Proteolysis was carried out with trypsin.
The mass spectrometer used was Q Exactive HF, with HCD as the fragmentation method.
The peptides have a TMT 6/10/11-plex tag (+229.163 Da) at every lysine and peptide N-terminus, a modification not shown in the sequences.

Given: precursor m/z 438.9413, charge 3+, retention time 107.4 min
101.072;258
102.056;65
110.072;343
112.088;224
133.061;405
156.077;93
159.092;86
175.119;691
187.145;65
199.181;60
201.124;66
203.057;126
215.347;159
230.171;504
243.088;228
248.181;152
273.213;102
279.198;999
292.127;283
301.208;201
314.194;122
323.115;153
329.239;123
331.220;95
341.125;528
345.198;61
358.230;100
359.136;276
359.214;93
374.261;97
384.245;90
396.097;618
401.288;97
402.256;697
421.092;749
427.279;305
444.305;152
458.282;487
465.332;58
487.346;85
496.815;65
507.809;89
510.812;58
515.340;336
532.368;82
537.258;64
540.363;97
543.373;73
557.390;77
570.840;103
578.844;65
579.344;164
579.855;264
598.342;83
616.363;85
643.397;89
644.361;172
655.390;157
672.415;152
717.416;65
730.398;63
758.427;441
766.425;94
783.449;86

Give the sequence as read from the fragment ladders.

Charge 3+ and m/z 438.9413 put the neutral mass of the precursor at 1313.802 Da.

y series (read from the C-terminus; start 19.018, water plus a proton):
y1 175.119: +156.101 = R
y2 331.220: +156.101 = R
y3 444.305: +113.085 = L/I
y4 557.390: +113.085 = L/I
y5 672.415: +115.025 = D
Beyond the last y ion, up to the whole peptide (MH+): 642.39 = a stretch that the mass alone does not identify

b series, read from the N-terminus, beginning at a proton (1.007):
b1 301.208: +300.201 = A with the terminal +229.16
b2 402.256: +101.048 = T
b3 515.340: +113.084 = L/I
b4 643.397: +128.057 = Q
b5 758.427: +115.030 = D

The matched sequence, ATLQDIIRR, has a theoretical mass of 1313.798 Da. Telling L from I takes more than these masses.

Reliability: 0.99
Peak identities: imm(Q) = 101.072 | imm(R-NH3) = 112.088 | y1 = 175.119 | cleaved tag = 230.171 | a1 = 273.213 | y4 2+ = 279.198 | b1 = 301.208 | y2-NH3 = 314.194 | y2 = 331.220 | a2 = 374.261 | b2-H2O = 384.245 | b2 = 402.256 | y3-NH3 = 427.279 | y3 = 444.305 | a3 = 487.346 | y8 2+ = 507.809 | b3 = 515.340 | y4-NH3 = 540.363 | y4 = 557.390 | b4 = 643.397 | y5-NH3 = 655.390 | y5 = 672.415 | b5 = 758.427 | y6-NH3 = 783.449